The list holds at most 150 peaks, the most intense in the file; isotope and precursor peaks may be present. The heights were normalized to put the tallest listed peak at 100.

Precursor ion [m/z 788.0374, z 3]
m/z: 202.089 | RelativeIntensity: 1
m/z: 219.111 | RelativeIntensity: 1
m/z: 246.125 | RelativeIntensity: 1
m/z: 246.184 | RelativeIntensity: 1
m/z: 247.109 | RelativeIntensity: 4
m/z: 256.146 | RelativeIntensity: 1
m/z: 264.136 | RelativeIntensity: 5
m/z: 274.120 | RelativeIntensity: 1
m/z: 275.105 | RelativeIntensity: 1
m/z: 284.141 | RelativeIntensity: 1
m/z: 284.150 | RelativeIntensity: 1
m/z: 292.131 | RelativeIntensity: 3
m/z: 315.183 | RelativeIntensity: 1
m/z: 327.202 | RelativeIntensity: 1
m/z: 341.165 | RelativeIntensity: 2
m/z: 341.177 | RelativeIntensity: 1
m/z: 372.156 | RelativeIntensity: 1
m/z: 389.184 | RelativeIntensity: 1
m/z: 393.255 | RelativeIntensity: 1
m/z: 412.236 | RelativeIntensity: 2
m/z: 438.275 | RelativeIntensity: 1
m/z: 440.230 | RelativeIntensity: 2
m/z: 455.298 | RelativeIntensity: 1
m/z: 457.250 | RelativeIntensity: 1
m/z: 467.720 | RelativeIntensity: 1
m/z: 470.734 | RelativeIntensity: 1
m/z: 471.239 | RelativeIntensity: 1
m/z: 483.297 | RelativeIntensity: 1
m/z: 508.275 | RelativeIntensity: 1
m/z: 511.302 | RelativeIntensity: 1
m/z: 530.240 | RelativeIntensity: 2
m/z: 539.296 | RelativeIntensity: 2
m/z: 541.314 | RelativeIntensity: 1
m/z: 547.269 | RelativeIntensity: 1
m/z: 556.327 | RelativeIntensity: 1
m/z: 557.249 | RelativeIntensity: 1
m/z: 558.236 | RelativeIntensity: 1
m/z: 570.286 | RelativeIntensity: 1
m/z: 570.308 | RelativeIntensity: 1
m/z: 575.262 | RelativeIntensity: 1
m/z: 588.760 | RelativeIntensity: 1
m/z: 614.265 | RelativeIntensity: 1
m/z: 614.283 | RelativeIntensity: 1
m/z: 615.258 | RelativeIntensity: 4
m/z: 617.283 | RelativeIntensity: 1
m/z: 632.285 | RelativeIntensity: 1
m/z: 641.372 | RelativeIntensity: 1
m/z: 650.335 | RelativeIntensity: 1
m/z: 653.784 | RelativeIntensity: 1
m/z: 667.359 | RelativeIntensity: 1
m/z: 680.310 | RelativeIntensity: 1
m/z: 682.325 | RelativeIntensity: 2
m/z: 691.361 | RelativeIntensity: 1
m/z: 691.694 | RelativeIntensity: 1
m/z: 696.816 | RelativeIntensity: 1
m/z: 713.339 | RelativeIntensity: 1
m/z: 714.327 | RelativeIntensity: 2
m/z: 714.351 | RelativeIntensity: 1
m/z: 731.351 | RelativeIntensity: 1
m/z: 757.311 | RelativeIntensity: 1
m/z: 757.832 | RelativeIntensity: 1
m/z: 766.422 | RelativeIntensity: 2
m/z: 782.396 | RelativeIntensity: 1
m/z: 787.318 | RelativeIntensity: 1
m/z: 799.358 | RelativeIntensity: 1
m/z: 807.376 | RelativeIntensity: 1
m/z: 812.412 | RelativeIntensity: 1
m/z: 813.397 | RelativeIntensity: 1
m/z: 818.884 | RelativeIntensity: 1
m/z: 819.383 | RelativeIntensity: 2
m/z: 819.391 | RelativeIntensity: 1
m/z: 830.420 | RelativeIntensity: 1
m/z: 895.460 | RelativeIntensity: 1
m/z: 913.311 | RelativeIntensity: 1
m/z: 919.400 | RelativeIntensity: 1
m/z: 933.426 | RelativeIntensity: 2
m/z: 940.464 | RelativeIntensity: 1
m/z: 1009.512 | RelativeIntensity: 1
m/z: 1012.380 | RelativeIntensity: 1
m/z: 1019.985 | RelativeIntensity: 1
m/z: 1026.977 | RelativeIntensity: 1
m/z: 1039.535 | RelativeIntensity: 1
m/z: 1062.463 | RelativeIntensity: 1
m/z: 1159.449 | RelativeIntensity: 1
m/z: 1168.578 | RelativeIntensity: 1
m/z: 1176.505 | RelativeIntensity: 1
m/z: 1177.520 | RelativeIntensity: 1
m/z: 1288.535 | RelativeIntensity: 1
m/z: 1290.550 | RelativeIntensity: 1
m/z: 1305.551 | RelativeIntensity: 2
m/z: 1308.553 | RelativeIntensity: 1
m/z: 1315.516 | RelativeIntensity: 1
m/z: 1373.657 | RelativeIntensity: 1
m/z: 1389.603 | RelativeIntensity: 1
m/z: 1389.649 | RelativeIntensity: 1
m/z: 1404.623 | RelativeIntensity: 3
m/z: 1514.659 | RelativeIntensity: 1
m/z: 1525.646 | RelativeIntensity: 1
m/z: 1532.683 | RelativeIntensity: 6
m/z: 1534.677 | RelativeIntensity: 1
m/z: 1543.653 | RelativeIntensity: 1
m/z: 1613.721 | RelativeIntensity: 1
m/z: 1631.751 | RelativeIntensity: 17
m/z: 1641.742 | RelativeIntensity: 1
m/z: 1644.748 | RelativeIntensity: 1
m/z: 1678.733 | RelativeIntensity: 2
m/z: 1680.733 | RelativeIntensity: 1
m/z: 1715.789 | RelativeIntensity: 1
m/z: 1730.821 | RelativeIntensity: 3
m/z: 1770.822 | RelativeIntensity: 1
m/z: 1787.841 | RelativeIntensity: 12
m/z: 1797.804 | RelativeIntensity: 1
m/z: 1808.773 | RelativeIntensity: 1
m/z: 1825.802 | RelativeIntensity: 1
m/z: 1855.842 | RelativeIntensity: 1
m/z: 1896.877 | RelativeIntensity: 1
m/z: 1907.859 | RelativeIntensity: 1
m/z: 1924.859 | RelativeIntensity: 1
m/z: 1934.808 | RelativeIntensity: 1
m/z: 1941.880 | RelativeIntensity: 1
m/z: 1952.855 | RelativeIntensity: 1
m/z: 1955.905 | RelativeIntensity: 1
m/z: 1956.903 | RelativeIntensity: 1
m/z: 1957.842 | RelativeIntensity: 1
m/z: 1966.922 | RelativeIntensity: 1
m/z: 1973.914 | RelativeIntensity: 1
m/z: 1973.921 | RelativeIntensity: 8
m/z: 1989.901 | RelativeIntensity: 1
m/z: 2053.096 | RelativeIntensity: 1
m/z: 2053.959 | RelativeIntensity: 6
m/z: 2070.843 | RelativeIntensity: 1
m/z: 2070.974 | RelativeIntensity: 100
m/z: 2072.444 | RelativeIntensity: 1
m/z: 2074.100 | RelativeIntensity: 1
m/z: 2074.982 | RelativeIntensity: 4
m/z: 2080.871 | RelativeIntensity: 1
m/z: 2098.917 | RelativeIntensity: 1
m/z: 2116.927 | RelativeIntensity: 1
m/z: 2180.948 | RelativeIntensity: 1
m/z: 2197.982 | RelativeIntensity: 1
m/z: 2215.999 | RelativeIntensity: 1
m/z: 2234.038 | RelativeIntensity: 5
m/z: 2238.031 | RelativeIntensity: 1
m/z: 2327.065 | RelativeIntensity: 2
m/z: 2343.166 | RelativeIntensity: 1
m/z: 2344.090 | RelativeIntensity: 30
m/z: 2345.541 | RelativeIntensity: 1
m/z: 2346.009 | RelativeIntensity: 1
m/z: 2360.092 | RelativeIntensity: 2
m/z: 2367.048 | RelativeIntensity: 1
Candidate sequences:
1. QYPWGVVQVENENHC(pam)DFVK	99%
Theoretical neutral mass: 2361.0848 Da
Share of listed intensity explained: 72%
Bond coverage: 18 of 18
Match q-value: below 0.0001
Fragment assignments: [(246.184, "y2"), (393.255, "y3"), (508.275, "y4"), (682.325, "y5"), (819.383, "y6"), (933.426, "y7"), (1062.463, "y8"), (1176.505, "y9"), (588.760, "y9^2"), (1305.551, "y10"), (1404.623, "y11"), (1532.683, "y12"), (1631.751, "y13"), (1730.821, "y14"), (1787.841, "y15"), (1973.921, "y16"), (2070.974, "y17"), (2234.038, "y18"), (292.131, "b2"), (389.184, "b3"), (575.262, "b4"), (632.285, "b5"), (731.351, "b6"), (830.420, "b7"), (2116.927, "b17"), (2215.999, "b18"), (1288.535, "y10-NH3"), (1514.659, "y12-H2O"), (807.376, "y13-H2O^2"), (1770.822, "y15-NH3"), (1955.905, "y16-H2O"), (2053.959, "y17-NH3"), (1026.977, "y17-H2O^2"), (274.120, "b2-H2O"), (275.105, "b2-NH3"), (372.156, "b3-NH3"), (557.249, "b4-H2O"), (558.236, "b4-NH3"), (615.258, "b5-NH3"), (713.339, "b6-H2O"), (714.327, "b6-NH3"), (812.412, "b7-H2O"), (813.397, "b7-NH3"), (940.464, "b8-H2O"), (1039.535, "b9-H2O"), (1168.578, "b10-H2O"), (919.400, "b15-NH3^2"), (2098.917, "b17-H2O"), (2197.982, "b18-H2O"), (264.136, "a2"), (547.269, "a4"), (256.146, "internal-PW-CO"), (284.141, "internal-PW"), (327.202, "internal-VVQ"), (440.230, "internal-PWGV"), (539.296, "internal-PWGVV"), (667.359, "internal-PWGVVQ"), (1956.903, "y16-H2O 13C")]

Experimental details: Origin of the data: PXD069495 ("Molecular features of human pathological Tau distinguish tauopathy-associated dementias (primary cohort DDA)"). Sampled organism(s): Homo sapiens. Sample details: material: cerebral cortex; clinical group: chronic traumatic encephalopathy; extract: sarkosyl-insoluble fraction. Proteolysis was carried out with trypsin. Measurements were performed with timsTOF Pro as the instrument.